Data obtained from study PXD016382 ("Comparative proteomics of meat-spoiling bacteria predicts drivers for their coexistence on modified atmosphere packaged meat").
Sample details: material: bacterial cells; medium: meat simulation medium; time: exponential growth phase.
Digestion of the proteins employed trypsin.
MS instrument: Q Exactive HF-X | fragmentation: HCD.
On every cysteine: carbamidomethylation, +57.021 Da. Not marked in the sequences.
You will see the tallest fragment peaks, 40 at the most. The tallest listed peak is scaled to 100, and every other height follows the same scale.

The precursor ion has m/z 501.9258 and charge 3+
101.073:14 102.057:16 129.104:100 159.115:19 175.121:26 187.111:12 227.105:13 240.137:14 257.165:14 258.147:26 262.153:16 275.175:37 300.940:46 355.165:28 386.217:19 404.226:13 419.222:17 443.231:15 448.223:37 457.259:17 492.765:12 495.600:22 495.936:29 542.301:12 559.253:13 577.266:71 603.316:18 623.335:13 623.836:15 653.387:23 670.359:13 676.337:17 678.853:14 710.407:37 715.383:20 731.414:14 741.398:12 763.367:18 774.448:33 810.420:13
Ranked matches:
  KVQDAQASVEGESR [near certain, 98%]
Formula: C60H102N20O25
Monoisotopic mass: 1502.7325 Da
Share of listed intensity explained: 35%
Cleavages seen: 8 of 13
Source protein: histidine kinase (walK, A0A1D2K437)
Order not fixed by the main ion series: K1-A5, G11-E12
Fragment annotation: 175.121 (y1); 262.153 (y2); 448.223 (y4); 577.266 (y5); 676.337 (y6); 763.367 (y7); 542.301 (b5); 670.359 (b6); 741.398 (b7); 559.253 (y5-H2O); 810.420 (b8-H2O); 240.137 (ASV-H2O internal); 258.147 (ASV internal); 101.073 (immonium Q); 102.057 (immonium E)